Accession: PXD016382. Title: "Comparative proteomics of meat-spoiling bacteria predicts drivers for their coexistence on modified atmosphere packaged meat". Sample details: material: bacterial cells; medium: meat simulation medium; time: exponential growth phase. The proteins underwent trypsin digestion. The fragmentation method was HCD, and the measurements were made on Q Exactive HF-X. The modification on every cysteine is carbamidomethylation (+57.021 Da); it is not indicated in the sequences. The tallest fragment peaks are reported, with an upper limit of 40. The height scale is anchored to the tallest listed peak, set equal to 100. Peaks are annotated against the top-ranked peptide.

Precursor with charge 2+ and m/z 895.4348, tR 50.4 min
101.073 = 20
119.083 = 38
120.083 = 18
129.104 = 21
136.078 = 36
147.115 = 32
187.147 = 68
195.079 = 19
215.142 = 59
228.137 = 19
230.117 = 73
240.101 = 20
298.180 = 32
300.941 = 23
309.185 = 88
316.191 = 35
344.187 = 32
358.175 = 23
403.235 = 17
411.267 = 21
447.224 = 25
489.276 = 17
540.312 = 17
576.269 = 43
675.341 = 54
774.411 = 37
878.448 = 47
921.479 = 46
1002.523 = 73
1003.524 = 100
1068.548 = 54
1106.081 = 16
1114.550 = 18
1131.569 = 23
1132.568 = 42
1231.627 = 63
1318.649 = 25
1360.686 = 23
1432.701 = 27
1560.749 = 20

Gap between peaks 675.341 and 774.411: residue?
Subtraction gives 99.070, which matches the residue mass of valine (V) (99.068).

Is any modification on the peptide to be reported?
None to report.

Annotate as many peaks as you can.
147.115 → y1
447.224 → y4
576.269 → y5
675.341 → y6
774.411 → y7
921.479 → y8
1068.548 → y9
1231.627 → y10
1318.649 → y11
1432.701 → y12
1560.749 → y13
230.117 → b2
358.175 → b3
129.104 → y1-H2O
101.073 → immonium Q
120.083 → immonium F
136.078 → immonium Y

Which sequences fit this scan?
* TQQNSYFFVVENGEK (99%)

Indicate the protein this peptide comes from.
isochorismate synthase (RAK27_10685, A0AAW9JWX6, Carnobacterium maltaromaticum), residues 243 to 257.

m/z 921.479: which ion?
Peak at m/z 921.479, assigned y8: the last 8 residues (FVVENGEK), charge 1+.